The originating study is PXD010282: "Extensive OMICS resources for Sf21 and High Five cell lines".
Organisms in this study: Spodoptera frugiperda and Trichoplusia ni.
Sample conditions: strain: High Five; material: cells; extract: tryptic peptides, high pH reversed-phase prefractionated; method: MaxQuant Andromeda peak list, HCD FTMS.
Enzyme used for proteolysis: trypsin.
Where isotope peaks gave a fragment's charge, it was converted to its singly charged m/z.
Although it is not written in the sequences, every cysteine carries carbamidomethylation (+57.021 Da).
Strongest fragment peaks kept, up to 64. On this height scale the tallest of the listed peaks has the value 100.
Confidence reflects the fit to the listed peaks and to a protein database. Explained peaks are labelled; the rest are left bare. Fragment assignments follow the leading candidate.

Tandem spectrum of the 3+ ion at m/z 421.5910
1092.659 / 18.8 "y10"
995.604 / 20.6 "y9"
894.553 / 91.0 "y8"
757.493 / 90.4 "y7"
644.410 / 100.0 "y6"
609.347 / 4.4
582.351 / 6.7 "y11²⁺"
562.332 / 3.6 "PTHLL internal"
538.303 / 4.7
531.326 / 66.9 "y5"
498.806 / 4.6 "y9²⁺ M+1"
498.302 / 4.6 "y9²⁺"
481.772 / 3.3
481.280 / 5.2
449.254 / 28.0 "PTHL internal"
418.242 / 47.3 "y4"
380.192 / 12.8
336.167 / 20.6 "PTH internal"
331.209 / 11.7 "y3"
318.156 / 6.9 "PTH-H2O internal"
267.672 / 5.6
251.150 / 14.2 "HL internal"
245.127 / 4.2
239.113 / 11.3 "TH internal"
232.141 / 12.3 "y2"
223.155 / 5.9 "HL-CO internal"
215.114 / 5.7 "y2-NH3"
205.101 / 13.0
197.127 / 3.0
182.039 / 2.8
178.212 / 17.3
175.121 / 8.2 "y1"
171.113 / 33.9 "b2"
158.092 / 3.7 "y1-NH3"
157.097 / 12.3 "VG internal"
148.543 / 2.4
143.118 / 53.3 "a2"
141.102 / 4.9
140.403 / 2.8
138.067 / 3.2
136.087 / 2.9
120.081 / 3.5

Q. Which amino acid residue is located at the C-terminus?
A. Arginine, i.e. R.

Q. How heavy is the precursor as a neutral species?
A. 1261.751 Da, found by subtracting 1.00728 from the m/z and multiplying the difference by 3.

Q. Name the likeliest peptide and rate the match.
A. VAPTHLLLSVGR (99%)